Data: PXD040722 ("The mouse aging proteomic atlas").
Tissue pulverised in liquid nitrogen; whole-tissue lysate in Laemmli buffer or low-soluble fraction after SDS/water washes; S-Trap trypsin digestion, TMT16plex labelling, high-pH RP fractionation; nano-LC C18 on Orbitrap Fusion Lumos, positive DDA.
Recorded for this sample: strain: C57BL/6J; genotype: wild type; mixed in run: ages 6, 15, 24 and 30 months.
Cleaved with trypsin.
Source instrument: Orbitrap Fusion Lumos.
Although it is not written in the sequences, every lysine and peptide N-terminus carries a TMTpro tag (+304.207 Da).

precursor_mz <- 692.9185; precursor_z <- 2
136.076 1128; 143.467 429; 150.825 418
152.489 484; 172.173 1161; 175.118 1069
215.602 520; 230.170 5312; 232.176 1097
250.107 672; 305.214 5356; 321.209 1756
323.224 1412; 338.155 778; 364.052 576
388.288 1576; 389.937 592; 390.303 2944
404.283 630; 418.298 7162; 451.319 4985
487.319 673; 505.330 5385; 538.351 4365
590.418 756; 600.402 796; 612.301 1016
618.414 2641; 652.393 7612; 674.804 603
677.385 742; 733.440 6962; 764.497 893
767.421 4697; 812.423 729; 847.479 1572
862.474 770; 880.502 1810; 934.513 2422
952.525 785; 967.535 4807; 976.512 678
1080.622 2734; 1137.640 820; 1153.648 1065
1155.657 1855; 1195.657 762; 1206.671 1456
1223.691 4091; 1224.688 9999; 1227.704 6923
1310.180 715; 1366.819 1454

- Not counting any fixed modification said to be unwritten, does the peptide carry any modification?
  Yes. To report: deamidation on N4.

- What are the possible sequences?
  LSIN[+0.9840]NSK
ID confidence: confident
Alternative assignments: nothing close

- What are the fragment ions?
    652.393 y3
  418.298 b1
  733.440 b4
  505.330 b2
  305.214 tag ion
  451.319 y1
  967.535 y6
  767.421 y4
  538.351 y2
  390.303 a1
  618.414 b3
  934.513 b6
  880.502 y5
  847.479 b5
  600.402 b3-H2O
  590.418 a3
  487.319 b2-H2O

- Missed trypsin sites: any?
  Missed cleavages: none.

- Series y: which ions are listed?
  y1, y2, y3, y4, y5 and y6.

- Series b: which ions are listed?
  b1, b2, b3, b4, b5 and b6.